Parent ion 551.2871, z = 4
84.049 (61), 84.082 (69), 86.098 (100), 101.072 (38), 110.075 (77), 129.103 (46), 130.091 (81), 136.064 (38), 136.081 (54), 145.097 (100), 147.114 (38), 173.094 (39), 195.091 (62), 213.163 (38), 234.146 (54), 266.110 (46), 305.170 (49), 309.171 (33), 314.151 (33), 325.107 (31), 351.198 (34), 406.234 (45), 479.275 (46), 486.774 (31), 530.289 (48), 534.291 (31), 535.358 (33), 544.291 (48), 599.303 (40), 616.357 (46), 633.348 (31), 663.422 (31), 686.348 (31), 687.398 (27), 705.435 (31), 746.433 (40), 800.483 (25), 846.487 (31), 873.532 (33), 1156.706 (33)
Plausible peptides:
1. VT[Phospho]ADSGIHARPATVLVQTASK (60%)
2. VTADS[Phospho]GIHARPATVLVQTASK (25%)
The site of the modification is ambiguous.
Protein's organism: Bacillus subtilis
Peak identities, taking the likeliest candidate: imm L/I = 86.098; imm H = 110.075; imm K-NH3 = 84.082; y2 = 234.146; b11-H3PO4++ = 544.291; y1-H2O = 129.103; y4 = 406.234; y7 = 746.433; imm Q = 101.072; y1 = 147.114; y5 = 534.291; y6 = 633.348

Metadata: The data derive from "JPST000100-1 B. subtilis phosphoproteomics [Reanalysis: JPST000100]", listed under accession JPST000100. Taxonomy: Bacillus subtilis. Sample details: extract: phosphopeptide enrichment. Digestion was done with trypsin. The instrument was TripleTOF 5600.